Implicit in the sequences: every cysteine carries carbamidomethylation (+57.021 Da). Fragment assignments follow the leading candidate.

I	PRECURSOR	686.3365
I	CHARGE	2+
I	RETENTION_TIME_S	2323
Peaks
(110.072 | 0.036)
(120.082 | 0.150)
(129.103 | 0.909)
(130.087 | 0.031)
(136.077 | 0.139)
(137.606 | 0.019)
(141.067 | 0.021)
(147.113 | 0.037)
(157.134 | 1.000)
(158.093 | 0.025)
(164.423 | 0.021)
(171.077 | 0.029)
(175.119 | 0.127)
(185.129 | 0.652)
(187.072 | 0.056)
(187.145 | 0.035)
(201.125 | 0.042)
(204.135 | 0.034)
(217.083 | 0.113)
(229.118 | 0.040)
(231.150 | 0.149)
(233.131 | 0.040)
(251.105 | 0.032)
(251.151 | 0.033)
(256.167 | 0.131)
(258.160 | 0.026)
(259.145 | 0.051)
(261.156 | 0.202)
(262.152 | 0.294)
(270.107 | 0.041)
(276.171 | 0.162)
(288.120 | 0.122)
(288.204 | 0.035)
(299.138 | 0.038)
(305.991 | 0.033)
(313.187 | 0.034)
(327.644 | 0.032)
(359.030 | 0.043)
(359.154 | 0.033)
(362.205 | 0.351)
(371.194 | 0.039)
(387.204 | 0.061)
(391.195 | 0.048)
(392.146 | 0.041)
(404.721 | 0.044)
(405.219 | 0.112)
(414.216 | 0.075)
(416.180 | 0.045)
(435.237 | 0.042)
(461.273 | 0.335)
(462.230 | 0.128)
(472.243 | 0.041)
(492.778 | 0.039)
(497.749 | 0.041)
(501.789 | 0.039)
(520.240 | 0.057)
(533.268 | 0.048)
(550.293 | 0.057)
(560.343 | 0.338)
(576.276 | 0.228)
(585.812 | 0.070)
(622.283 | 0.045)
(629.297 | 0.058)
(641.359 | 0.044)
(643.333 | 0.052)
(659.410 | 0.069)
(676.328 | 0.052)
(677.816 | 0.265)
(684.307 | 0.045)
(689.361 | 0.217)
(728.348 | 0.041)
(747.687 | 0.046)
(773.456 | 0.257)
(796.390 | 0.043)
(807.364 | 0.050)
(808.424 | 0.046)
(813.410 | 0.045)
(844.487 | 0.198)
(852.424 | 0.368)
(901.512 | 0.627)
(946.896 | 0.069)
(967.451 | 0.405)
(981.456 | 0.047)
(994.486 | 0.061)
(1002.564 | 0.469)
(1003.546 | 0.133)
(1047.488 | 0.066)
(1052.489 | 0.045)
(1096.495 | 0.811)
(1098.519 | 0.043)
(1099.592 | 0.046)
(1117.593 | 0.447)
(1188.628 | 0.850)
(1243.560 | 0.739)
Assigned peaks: y1 +R at 175.119, y2 +S at 262.152, y3 +E at 391.195, y4 +A at 462.230, y5 +N at 576.276, y6 +L at 689.361, y7 +Y at 852.424, y8 +D at 967.451, y9 +E at 1096.495, y10 +F at 1243.560, y10²⁺ at 622.283, b2 +KF at 276.171, b3 +E at 405.219, b4 +D at 520.240, b6 +YL at 796.390, b8 +NA at 981.456, y1-NH3 at 158.093, b2-H2O at 258.160, b2-NH3 at 259.145, b3-H2O at 387.204, precursor-NH3²⁺ at 677.816, internal AES-H2O at 270.107, internal AES at 288.120, internal FED at 392.146, imm. F at 120.082, imm. Y at 136.077
Peptide call: KFEDYLNAESR, probability 99%
Elemental formula: C60H90N16O21 | Monoisotopic mass: 1370.6466 Da | Bond coverage: 10 of 10 | Organism: Homo sapiens | Observed mass: 1370.658 Da

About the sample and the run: Species sampled: Homo sapiens. The technique used to fragment the peptides was HCD.